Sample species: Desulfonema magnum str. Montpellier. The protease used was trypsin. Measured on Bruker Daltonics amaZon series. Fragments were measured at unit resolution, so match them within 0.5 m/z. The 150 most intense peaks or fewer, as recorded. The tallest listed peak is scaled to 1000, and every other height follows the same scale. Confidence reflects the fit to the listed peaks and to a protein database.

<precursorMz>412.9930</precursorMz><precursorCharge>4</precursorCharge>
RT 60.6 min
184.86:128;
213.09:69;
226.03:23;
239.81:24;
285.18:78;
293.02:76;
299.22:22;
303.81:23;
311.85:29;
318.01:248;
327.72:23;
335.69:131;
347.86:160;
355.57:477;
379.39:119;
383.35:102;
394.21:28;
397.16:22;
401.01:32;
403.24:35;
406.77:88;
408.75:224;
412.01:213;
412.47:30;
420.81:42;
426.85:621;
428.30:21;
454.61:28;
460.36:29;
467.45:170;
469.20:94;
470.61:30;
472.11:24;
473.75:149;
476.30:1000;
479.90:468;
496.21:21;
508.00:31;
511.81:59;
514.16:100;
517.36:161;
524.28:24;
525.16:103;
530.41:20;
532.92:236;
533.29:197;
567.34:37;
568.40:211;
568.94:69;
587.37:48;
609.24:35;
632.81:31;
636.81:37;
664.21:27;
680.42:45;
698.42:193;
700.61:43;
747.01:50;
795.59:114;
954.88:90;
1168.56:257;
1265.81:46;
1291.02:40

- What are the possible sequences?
  VLDGEAIVSAPKPPKK 0.99

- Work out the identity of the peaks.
  y4+ at 469.20, y5++ at 299.22, y6++ at 347.86, y7++ at 383.35, y8++ at 426.85, y9++ at 476.30, y9+++ at 318.01, y10++ at 532.92, y10+++ at 355.57, y11++ at 568.40, y11+++ at 379.39, y12++ at 632.81, y14+++ at 479.90, y15+++ at 517.36, b2+ at 213.09, b5+ at 514.16, b7+ at 698.42, y9-H2O++ at 467.45, y14-H2O+++ at 473.75, b5-H2O+ at 496.21, b6-H2O+ at 567.34, b7-H2O+ at 680.42, precursor-H2O++++ at 408.75

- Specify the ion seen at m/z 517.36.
  That peak, m/z 517.36, is y15+++: the last 15 residues (LDGEAIVSAPKPPKK), charge 3+.

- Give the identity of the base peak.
  m/z 476.30, ion y9++, the last 9 residues (VSAPKPPKK), charge 2+.

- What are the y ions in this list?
  y4, y5, y6, y7, y8, y9, y10, y11, y12, y14 and y15.

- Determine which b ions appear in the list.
  b2, b5 and b7.